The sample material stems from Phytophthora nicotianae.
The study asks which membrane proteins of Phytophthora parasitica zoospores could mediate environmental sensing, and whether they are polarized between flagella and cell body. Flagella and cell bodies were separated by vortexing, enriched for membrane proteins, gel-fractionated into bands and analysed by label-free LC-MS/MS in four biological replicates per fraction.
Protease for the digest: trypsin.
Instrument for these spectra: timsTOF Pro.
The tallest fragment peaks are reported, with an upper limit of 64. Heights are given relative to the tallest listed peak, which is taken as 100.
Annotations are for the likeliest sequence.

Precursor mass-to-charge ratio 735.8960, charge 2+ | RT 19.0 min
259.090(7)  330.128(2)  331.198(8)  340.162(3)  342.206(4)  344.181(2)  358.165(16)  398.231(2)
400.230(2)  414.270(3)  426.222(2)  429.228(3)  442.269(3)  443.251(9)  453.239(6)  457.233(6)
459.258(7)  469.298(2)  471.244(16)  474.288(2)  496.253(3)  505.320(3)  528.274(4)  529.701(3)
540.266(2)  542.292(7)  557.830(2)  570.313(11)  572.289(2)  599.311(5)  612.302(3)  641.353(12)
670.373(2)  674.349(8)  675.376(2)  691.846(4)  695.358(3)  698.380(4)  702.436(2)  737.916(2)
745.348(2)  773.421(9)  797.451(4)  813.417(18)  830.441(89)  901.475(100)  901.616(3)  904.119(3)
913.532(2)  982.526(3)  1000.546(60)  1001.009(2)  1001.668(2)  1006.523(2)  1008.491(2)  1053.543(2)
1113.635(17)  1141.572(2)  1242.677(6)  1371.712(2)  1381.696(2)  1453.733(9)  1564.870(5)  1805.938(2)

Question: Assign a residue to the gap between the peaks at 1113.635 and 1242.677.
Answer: For a gap of 129.042, the match is glutamate (E), with residue mass 129.043.

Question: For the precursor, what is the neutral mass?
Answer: 1469.777 Da, the result of (m/z minus 1.00728) times 2.

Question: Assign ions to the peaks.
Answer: 331.198 -> y3; 459.258 -> y5; 674.349 -> y7; 773.421 -> y8; 830.441 -> y9; 901.475 -> y10; 1000.546 -> y11; 1113.635 -> y12; 1242.677 -> y13; 1371.712 -> y14; 358.165 -> b3; 471.244 -> b4; 570.313 -> b5; 641.353 -> b6; 698.380 -> b7; 797.451 -> b8; 542.292 -> y6-H2O; 813.417 -> y9-NH3; 982.526 -> y11-H2O; 453.239 -> b4-H2O; 443.251 -> a4; 342.206 -> internal EIV

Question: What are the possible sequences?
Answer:
#1 VEEIVAGVNTGASPK [0.99]

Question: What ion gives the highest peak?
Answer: The peak at m/z 901.475 is the ion y10, which here means the last 10 residues (AGVNTGASPK), charge 1+.